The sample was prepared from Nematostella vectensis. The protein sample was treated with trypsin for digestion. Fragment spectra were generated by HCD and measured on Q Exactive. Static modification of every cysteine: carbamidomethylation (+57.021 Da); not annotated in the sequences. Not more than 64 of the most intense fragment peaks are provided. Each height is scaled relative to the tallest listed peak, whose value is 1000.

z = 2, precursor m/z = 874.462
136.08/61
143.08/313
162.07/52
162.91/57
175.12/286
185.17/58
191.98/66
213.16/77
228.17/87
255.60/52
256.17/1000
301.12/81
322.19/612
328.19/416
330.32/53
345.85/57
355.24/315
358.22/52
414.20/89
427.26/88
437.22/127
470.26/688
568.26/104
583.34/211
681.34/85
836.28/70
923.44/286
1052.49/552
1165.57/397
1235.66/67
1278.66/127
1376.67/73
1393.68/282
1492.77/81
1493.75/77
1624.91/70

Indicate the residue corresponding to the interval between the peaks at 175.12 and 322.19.
The separation is 147.07, consistent with phenylalanine (F) at residue mass 147.07.

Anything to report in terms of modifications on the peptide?
Yes; carbamylation on the N-terminus.

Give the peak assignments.
  175.12 y1 +R
  322.19 y2 +F
  437.22 y3 +D
  568.26 y4 +M
  681.34 y5 +L
  923.44 y7 +NQ
  1052.49 y8 +E
  1165.57 y9 +L
  1278.66 y10 +I
  1393.68 y11 +D
  143.08 b1 +(+43.01)-V
  256.17 b2 +I
  355.24 b3 +V
  470.26 b4 +D
  583.34 b5 +I
  1376.67 y11-NH3
  228.17 a2
  185.17 int(IV-CO)
  213.16 int(IV)
  328.19 int(IVD)

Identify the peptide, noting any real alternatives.
(+43.01)-VIVDILENQLMDFR 90%

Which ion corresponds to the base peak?
m/z 256.17 corresponds to b2, i.e. the first 2 residues (VI), charge 1+.

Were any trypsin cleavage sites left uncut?
It has none.

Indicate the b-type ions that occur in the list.
b1, b2, b3, b4 and b5.

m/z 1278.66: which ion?
Ion: y10. m/z: 1278.66. Corresponds to the last 10 residues (ILENQLMDFR), charge 1+.